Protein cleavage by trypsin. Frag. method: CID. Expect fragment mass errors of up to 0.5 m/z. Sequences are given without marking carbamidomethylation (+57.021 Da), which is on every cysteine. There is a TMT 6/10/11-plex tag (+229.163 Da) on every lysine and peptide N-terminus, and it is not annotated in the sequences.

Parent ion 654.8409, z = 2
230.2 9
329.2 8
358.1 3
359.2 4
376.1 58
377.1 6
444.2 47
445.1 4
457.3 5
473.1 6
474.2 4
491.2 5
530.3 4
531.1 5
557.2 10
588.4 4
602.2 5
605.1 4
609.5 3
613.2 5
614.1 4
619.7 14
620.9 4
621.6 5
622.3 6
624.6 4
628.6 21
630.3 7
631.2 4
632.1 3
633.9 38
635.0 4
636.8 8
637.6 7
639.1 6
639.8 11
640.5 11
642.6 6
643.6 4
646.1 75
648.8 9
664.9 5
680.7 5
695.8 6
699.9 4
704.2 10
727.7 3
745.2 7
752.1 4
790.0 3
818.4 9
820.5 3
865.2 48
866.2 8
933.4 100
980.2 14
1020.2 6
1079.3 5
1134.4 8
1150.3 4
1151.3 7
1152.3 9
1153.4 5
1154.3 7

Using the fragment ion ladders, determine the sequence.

Precursor: m/z 654.8409; charge: 2+; neutral mass: 1307.667 Da.

y ladder as read from the C-terminus, with water plus a proton (19.018) as the base:
y 376.1: +357.1 = tentatively K(+229.16)
y 491.2: +115.1 = D
y 865.2: +374.0 = an unread stretch
y 980.2: +115.0 = D
What is left from the last y ion to MH+: 328.5 = V with the terminal +229.16

From the N-terminus, the b series, with one proton (1.007) as its origin:
b1 329.2: +328.2 = V with the terminal +229.16
b2 444.2: +115.0 = D
b3 557.2: +113.0 = L/I
b4 704.2: +147.0 = F
b5 818.4: +114.2 = N
b6 933.4: +115.0 = D
b8 1134.4: +201.0 = a gap that could be N + S
Subtracting water and the last b ion from MH+: 156.3 = R

The steps fix VDLFND[201.0 Da]R, where a mass stands for residues that they leave open. I and L are not distinguished.

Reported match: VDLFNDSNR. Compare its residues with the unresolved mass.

201.0: SN, 201.075 by calculation
Whole peptide: calculated 1307.667 Da, measured 1307.667.

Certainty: 99%
Peak assignments:
* 933.4 = b6
* 646.1 = precursor-H2O 2+
* 376.1 = y3
* 865.2 = y7
* 444.2 = b2
* 980.2 = y8
* 557.2 = b3
* 704.2 = b4
* 818.4 = b5
* 866.2 = y7 isotope
* 1134.4 = b8
* 329.2 = b1
* 473.1 = y4-H2O
* 377.1 = y3 isotope
* 491.2 = y4
* 445.1 = b2 isotope
* 358.1 = y3-H2O